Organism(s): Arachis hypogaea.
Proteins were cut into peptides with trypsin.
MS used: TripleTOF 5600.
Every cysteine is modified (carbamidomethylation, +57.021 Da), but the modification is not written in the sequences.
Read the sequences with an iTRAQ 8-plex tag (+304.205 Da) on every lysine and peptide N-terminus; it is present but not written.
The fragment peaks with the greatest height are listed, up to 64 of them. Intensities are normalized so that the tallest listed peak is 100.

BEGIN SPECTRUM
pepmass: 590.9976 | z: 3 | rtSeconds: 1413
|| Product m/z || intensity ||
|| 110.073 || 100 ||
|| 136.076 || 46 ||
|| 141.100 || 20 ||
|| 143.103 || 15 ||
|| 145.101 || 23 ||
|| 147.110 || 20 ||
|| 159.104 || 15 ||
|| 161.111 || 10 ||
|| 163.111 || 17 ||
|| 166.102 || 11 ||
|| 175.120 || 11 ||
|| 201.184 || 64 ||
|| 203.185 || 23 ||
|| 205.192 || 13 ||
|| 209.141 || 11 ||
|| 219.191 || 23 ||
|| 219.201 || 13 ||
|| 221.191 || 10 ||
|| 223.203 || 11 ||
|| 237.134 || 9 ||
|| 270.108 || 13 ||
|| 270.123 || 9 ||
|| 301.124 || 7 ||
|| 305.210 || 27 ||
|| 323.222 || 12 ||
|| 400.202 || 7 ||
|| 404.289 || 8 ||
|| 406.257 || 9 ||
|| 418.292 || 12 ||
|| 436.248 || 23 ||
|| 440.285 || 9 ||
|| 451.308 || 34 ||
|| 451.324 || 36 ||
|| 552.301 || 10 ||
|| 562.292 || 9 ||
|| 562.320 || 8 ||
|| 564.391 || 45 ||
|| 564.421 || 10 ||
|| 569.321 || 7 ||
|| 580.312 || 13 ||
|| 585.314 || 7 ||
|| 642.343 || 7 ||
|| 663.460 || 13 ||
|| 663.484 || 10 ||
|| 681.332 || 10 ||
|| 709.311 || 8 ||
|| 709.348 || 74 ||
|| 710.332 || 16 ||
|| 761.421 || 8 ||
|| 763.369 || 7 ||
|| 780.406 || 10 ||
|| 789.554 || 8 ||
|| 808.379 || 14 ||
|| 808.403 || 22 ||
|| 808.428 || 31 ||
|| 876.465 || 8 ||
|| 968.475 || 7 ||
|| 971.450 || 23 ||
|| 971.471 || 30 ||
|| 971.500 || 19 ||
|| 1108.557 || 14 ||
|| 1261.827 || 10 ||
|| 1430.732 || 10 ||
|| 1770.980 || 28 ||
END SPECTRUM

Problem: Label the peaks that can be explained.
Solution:
| m/z | ion |
|---|---|
| 451.324 | y1+ +K |
| 663.460 | y3+ +VL |
| 436.248 | b1+ +M |
| 580.312 | b3+ +GS |
| 709.348 | b4+ +E |
| 808.428 | b5+ +V |
| 971.471 | b6+ +Y |
| 1108.557 | b7+ +H |
| 562.292 | b3-H2O+ |
| 552.301 | a3+ |
| 400.202 | internal-VYH |
| 110.073 | H immonium |
| 136.076 | Y immonium |

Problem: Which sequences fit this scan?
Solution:
#1 MGSEVYHVLK: confident

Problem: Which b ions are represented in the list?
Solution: b1, b3, b4, b5, b6 and b7.

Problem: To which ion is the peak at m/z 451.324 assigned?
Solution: At m/z 451.324: y1+, corresponding to the last residue (K), charge 1+.

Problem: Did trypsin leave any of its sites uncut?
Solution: None were missed.

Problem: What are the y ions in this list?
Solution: y1 and y3.